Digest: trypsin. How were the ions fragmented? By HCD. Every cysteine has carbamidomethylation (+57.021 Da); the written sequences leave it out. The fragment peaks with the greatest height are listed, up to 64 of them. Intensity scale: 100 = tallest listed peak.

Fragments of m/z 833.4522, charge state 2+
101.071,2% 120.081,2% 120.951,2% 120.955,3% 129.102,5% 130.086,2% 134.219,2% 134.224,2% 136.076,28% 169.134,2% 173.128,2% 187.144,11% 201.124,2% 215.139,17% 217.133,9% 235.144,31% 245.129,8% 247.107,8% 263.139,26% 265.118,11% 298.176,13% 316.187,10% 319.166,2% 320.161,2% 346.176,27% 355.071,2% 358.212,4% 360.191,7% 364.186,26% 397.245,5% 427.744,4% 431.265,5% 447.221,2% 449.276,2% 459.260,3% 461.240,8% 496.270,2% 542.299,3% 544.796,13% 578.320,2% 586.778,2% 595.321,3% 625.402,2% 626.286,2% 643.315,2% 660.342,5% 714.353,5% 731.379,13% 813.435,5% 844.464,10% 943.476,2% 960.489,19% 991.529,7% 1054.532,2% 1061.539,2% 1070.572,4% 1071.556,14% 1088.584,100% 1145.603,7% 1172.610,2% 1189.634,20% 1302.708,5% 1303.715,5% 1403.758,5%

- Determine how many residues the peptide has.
  It has 14 residues.

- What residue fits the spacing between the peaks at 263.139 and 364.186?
  Peak-to-peak difference 101.047; matches threonine (T), residue mass 101.048.

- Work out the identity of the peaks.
  y5 (660.34), y6 (731.38), y7 (844.46), y8 (991.53), y8(2+) (496.27), y9 (1088.58), y9(2+) (544.80), y10 (1189.63), y10(2+) (595.32), y11 (1302.71), y12 (1403.76), b2 (263.14), b3 (364.19), b5 (578.32), y1-H2O (129.10), y1-NH3 (130.09), y5-NH3 (643.32), y6-NH3 (714.35), y9-H2O (1070.57), y9-NH3 (1071.56), y10-NH3 (1172.61), b2-H2O (245.13), b3-H2O (346.18), b4-H2O (459.26), a2 (235.14), int. TL-CO (187.14), int. TL (215.14), int. YT-H2O (247.11), int. YT (265.12), int. TLT-H2O (298.18), int. TLT (316.19), int. PFL (358.21), F immonium (120.08), Y immonium (136.08), y11 isotope (1303.72)

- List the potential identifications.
  VYTLTPFLANNREK
Certainty: secure
Could also be: none found

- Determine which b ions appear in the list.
  b2, b3 and b5.

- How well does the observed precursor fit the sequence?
  The theoretical m/z is 833.4516, which gives an error of +0.7 ppm.

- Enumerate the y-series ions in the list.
  y5, y6, y7, y8, y9, y10, y11 and y12.